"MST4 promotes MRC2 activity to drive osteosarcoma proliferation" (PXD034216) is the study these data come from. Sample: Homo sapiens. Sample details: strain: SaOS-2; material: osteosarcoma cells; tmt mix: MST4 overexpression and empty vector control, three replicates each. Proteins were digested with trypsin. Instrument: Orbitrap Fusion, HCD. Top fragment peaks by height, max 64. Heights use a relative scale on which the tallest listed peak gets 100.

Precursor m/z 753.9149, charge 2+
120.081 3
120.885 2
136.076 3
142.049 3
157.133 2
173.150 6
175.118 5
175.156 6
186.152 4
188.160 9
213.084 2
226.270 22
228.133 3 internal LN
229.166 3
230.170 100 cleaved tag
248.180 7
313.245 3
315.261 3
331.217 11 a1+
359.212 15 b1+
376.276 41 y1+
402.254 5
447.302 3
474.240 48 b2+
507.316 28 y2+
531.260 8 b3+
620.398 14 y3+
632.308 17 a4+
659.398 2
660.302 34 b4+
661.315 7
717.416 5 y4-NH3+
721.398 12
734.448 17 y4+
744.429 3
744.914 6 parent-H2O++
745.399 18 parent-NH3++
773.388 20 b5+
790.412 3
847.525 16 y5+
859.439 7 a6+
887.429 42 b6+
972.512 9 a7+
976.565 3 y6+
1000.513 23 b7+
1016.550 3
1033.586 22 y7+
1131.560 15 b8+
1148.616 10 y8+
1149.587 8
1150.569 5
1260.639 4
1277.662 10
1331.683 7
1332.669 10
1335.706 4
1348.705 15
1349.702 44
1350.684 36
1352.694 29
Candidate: (+229.16)-EDGELNLMK(+229.16)
Chance of being right: 0.99
Other contenders: -
PTMs: a TMT 6/10/11-plex tag on the N-terminus and a TMT 6/10/11-plex tag on K9
Mass error: -0.8 ppm
Intensity explained: 64%
Bond coverage: 8 of 8
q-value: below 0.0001
Protein match: FACT complex subunit SPT16 (SUPT16H, Q9Y5B9)
Protein positions: 176-184
Taxon: Homo sapiens
Observed mass: 1505.815 Da
Stretches of unproven order: none